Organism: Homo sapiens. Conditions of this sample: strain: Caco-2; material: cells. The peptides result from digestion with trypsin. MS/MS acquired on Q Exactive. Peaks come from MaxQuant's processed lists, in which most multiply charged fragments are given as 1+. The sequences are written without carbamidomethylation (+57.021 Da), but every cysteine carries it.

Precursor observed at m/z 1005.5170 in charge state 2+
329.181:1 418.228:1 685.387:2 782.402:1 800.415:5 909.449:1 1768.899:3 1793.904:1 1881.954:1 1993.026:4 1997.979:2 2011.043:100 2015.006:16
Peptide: QLSALSSDGEGQGRPVPRR - 0.60
Neutral mass: 2009.019 Da
Peak labels:
1768.90 → y17
909.45 → b18-H2O²⁺
1881.95 → y18
329.18 → b3